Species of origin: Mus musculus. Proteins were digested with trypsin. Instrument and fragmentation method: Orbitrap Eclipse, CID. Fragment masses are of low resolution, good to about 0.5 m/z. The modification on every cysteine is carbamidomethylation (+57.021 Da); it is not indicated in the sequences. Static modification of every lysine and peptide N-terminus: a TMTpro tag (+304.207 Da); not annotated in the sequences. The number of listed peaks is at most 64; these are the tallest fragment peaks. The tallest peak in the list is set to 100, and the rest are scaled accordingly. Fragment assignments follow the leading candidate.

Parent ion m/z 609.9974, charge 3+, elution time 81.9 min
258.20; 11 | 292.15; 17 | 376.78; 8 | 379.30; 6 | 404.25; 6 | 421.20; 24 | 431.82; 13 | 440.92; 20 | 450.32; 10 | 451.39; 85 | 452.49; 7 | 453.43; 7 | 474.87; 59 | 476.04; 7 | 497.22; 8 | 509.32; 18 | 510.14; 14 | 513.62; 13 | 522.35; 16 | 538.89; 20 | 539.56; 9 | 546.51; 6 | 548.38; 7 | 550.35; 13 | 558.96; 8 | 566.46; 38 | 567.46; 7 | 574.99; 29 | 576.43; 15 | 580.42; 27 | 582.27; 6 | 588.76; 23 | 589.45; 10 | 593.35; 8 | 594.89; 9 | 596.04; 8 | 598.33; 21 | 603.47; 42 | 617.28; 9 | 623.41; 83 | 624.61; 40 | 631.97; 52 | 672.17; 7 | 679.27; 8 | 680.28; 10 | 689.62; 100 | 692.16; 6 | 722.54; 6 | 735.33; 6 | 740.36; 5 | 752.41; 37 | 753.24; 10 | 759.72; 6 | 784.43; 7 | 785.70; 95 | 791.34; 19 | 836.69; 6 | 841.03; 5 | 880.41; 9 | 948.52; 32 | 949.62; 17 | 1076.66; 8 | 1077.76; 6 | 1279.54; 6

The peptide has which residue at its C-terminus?
K, that is, lysine.

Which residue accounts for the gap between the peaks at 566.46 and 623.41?
The separation is 56.95, consistent with glycine (G) at residue mass 57.02.

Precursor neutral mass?
1826.970 Da, found by subtracting 1.00728 from the m/z and multiplying the difference by 3.

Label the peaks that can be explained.
451.39 -> y1, 566.46 -> y2, 623.41 -> y3, 752.41 -> y4, 376.78 -> y4^2, 880.41 -> y5, 440.92 -> y5^2, 522.35 -> y6^2, 509.32 -> b2, 948.52 -> b5, 474.87 -> b5^2, 1076.66 -> b6, 538.89 -> b6^2, 603.47 -> b7^2, 631.97 -> b8^2, 689.62 -> b9^2, 548.38 -> y2-H2O, 735.33 -> y4-NH3, 431.82 -> y5-H2O^2, 680.28 -> b9-H2O^2, 452.49 -> y1 iso1, 567.46 -> y2 iso1, 624.61 -> y3 iso1, 753.24 -> y4 iso1, 949.62 -> b5 iso1, 1077.76 -> b6 iso1

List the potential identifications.
- GFYIYQEGS[+27.9949]K [90%]

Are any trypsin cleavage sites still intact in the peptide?
No, none.

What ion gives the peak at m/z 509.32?
m/z 509.32, ion b2, the first 2 residues (GF), charge 1+.

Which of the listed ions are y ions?
y1, y2, y3, y4, y5 and y6.

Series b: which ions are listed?
b2, b5, b6, b7, b8 and b9.